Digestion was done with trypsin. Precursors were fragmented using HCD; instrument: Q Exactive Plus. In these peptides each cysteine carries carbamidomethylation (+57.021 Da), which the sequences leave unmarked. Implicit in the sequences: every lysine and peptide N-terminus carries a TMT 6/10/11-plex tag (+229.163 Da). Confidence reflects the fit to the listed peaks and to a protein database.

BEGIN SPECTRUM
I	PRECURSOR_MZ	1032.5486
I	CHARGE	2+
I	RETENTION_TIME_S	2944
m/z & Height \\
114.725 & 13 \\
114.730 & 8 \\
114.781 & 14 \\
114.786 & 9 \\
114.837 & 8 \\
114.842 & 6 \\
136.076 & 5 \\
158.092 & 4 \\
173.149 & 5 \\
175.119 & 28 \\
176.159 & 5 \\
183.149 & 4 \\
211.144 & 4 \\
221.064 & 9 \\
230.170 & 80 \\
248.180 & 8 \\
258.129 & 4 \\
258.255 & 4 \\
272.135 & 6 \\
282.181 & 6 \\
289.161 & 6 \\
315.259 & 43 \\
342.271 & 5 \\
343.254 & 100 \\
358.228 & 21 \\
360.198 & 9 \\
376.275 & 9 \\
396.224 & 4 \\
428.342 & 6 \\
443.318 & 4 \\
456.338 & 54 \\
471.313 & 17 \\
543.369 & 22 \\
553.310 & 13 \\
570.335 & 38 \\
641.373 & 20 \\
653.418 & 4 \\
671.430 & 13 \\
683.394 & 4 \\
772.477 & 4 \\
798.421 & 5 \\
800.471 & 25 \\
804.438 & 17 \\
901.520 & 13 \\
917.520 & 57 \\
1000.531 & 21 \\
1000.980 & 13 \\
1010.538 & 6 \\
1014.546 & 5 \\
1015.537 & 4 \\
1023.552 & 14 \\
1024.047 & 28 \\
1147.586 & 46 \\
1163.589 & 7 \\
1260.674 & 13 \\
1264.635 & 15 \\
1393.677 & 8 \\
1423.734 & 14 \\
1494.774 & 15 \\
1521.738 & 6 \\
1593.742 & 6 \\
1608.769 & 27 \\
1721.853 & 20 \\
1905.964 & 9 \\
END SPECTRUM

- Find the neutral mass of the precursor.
  Result 2063.083 Da; calc: (m/z − 1.00728) × 2.

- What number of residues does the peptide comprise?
  The peptide has 16 residues.

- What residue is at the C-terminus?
  R = arginine.

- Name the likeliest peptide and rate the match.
  IISQETMDIYAPLANR - 0.90

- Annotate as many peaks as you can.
  y1 175.12 | y2 289.16 | y3 360.20 | y5 570.34 | y6 641.37 | y7 804.44 | y8 917.52 | y10 1163.59 | y11 1264.64 | y12 1393.68 | y13 1521.74 | y14 1608.77 | y15 1721.85 | b1 343.25 | b2 456.34 | b3 543.37 | b4 671.43 | b5 800.47 | b6 901.52 | b8 1147.59 | b9 1260.67 | b10 1423.73 | b11 1494.77 | y1-NH3 158.09 | y2-NH3 272.14 | y5-NH3 553.31 | b4-H2O 653.42 | b7-H2O 1014.55 | b7-NH3 1015.54 | a1 315.26 | a2 428.34 | a5 772.48 | p-H2O^2 1023.55 | p-NH3^2 1024.05 | internal PL-CO 183.15 | internal PL 211.14 | internal APL 282.18 | internal PLAN 396.22 | imm Y 136.08 | cleaved tag 230.17